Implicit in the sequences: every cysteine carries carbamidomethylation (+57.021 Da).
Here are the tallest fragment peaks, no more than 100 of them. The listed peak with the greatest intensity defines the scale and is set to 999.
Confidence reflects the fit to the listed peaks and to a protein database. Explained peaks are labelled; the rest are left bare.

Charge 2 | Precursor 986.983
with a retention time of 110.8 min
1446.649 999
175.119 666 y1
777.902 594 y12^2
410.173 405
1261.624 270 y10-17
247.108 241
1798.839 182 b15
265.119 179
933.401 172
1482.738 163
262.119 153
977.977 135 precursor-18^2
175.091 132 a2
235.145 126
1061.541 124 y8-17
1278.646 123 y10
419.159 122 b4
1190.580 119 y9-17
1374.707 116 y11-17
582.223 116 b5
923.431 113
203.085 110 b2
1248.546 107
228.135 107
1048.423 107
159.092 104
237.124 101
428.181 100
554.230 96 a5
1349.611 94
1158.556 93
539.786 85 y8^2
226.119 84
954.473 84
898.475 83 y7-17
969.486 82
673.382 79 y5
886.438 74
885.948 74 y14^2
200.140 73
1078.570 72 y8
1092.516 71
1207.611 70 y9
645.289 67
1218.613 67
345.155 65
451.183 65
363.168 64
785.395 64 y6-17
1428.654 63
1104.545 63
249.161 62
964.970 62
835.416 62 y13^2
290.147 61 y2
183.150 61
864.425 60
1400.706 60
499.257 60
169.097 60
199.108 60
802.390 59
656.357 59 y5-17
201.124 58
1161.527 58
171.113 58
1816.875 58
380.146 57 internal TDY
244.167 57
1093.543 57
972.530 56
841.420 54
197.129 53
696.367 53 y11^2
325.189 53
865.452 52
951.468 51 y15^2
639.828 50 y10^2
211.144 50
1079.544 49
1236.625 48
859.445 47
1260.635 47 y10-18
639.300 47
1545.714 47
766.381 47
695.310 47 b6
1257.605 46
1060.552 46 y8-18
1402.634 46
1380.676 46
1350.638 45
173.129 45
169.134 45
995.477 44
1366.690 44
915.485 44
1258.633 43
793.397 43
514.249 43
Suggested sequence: AMTDYIAEYLENIRDR - 90%
PTMs: none; Intensity explained: 39%; Cleavages seen: 11 of 15; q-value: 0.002; Protein: Aromatic-L-amino-acid decarboxylase (692675, A0A8R2GD55); Neutral mass: 1971.951 Da; Stretches of unproven order: Y9-E11, N12-R14

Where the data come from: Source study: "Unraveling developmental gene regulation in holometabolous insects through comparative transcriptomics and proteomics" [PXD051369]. Sample organism: Bombyx mori. The sample: material: whole animal; time: pupa, day 3 post-pupation; stage: pupa. Enzyme used for proteolysis: trypsin. Spectra were acquired by HCD fragmentation; the instrument was Orbitrap Exploris 480.